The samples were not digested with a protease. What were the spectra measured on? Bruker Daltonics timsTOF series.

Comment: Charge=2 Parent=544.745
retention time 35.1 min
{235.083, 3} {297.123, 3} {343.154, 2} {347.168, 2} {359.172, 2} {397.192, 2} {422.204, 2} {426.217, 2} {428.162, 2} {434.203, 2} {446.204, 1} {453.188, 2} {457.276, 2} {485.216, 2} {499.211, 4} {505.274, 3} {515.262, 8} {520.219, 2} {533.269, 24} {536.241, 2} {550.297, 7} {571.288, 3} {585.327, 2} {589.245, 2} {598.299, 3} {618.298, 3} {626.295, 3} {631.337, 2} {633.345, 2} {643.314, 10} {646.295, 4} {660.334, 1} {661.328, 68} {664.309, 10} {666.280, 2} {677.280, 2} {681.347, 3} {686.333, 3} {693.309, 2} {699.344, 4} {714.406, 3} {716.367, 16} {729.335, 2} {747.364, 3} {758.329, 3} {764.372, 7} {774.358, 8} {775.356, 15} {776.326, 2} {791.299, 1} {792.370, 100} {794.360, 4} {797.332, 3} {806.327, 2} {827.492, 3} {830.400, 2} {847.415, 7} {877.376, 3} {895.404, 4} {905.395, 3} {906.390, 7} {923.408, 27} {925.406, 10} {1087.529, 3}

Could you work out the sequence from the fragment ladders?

The precursor at m/z 544.745, charge 2+, has a neutral mass of 1087.475 Da.

b ladder (N-terminus first), start = proton (1.007):
b? 347.168: +346.161 = a stretch of undetermined residues
b? 434.203: +87.035 = S
b? 533.269: +99.066 = V
b? 661.328: +128.059 = Q
b? 792.370: +131.042 = M
b? 923.408: +131.038 = M
How far from the last b ion to MH+ minus water? 147.06 = F

Result: (346.161 Da)SVQMMF, incomplete where a mass is shown.

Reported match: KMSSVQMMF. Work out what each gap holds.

Gap 346.161 -> KMS (346.167)
Calculated mass 1087.486 Da; observed 1087.475 Da.

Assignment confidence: 99%
Fragment annotation: 297.123: y2 | 347.168: b3 | 359.172: internal VQM | 428.162: y3 | 434.203: b4 | 446.204: internal SVQM | 505.274: a5 | 515.262: b5-H2O | 533.269: b5 | 643.314: b6-H2O | 661.328: b6 | 764.372: a7 | 774.358: b7-H2O | 792.370: b7 | 895.404: a8 | 905.395: b8-H2O | 906.390: b8-NH3 | 923.408: b8